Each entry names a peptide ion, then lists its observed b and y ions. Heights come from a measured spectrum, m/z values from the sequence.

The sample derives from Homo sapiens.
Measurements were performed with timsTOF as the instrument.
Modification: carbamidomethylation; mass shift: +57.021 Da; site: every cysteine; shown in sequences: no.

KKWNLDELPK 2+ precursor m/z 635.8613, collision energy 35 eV
244.166 | 69% y2
257.197 | 54% b2
357.250 | 100% y3
443.277 | 32% b3
486.292 | 70% y4
557.319 | 19% b4
601.319 | 37% y5
670.404 | 56% b5
714.403 | 21% y6
785.430 | 59% b6
828.446 | 35% y7
914.473 | 72% b7
1014.525 | 60% y8
1027.557 | 32% b8
1142.620 | 49% y9

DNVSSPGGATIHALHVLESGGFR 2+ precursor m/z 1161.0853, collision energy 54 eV
436.230 | 91% y4
523.262 | 71% y5
652.305 | 100% y6
765.389 | 26% y7
864.457 | 100% y8
1001.516 | 41% y9
1114.600 | 20% y10
1136.533 | 38% b12
1207.570 | 63% b13
1320.654 | 57% b14

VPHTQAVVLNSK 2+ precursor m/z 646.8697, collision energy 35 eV
234.145 | 100% y2
348.188 | 11% y3
560.340 | 77% y5
634.331 | 81% b6
659.409 | 36% y6
730.446 | 28% y7
832.468 | 41% b8
858.504 | 53% y8
959.552 | 28% y9
1059.595 | 83% b10
1096.611 | 79% y10

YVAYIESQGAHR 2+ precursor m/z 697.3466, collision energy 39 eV
263.139 | 22% b2
334.176 | 21% b3
383.215 | 17% y3
440.236 | 28% y4
497.239 | 39% b4
568.295 | 32% y5
655.327 | 35% y6
739.366 | 22% b6
784.370 | 100% y7
897.454 | 35% y8
1060.517 | 32% y9
1082.515 | 18% b10
1131.554 | 9% y10

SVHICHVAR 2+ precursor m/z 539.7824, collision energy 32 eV
324.167 | 100% b3
482.283 | 29% y4
642.314 | 48% y5
734.340 | 14% b6
755.398 | 66% y6
892.457 | 25% y7

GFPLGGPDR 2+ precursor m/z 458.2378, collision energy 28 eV
175.119 | 31% y1
444.220 | 50% y4
501.242 | 94% y5
614.326 | 84% y6
711.378 | 100% y7

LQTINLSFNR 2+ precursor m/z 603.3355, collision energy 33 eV
242.150 | 34% b2
289.162 | 11% y2
343.198 | 21% b3
436.230 | 13% y3
523.262 | 45% y4
570.325 | 14% b5
636.346 | 23% y5
750.389 | 76% y6
863.473 | 46% y7
964.521 | 100% y8
1031.552 | 10% b9
1092.580 | 2% y9

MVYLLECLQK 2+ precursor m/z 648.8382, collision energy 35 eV
231.116 | 33% b2
275.171 | 39% y2
394.180 | 100% b3
507.264 | 64% b4
548.286 | 59% y4
620.348 | 24% b5
677.329 | 31% y5
749.390 | 19% b6
790.413 | 68% y6
903.497 | 46% y7
1066.560 | 35% y8
1165.629 | 24% y9